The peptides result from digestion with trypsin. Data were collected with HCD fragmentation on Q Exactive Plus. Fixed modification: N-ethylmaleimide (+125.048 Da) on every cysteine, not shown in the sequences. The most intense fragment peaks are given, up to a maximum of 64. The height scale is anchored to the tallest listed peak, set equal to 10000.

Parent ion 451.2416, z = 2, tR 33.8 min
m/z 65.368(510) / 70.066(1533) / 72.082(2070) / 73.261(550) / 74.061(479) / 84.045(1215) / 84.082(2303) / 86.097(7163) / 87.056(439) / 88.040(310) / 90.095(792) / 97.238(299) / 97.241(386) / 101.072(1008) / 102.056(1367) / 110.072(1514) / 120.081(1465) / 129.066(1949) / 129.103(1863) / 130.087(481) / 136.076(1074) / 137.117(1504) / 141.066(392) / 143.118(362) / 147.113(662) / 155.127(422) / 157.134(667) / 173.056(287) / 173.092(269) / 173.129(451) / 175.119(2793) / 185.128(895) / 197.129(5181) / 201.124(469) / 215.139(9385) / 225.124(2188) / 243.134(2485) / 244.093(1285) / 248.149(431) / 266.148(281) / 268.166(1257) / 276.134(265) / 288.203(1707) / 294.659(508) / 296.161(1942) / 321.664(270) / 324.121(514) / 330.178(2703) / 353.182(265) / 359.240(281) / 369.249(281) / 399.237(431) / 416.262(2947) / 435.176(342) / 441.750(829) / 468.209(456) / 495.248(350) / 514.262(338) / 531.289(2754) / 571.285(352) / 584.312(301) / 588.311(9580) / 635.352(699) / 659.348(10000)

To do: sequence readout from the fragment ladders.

A neutral mass of 900.469 Da follows from the precursor at m/z 451.2416 with charge 2+.

y series | from C-terminus | start H2O + H+ (19.018):
y1 175.119: +156.101 = R
y2 288.203: +113.084 = L/I
y3 416.262: +128.059 = Q
y4 531.289: +115.027 = D
y5 588.311: +57.022 = G
y6 659.348: +71.037 = A
The gap from the last y ion to the whole peptide (MH+) is 242.13, which corresponds to perhaps E + L/I, or K + N (order unknown)

Combined: [242.13 Da]AGDQLR. These steps give only the mass of each gap. Leu and Ile weigh the same, so both are written L.

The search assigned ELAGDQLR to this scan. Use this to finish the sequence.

Gap 242.13 -> EL (242.127)
The peptide's calculated mass is 900.466 Da.

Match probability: 99%
Fragment ions:
m/z 659.348: y6
m/z 588.311: y5
m/z 215.139: a2
m/z 86.097: immonium L/I
m/z 416.262: y3
m/z 175.119: y1
m/z 531.289: y4
m/z 330.178: y6(2+)
m/z 243.134: b2
m/z 225.124: b2-H2O
m/z 129.066: int AG
m/z 296.161: b3-H2O
m/z 288.203: y2
m/z 102.056: a1
m/z 244.093: int DQ
m/z 84.045: immonium E-H2O
m/z 101.072: immonium Q
m/z 185.128: int LA
m/z 157.134: int LA-CO
m/z 294.659: y5(2+)
m/z 468.209: b5-H2O
m/z 399.237: y3-NH3
m/z 571.285: y5-NH3
m/z 514.262: y4-NH3
m/z 88.040: immonium D
m/z 173.056: int GD
m/z 266.148: y4(2+)
m/z 321.664: y6-NH3(2+)
m/z 353.182: b4-H2O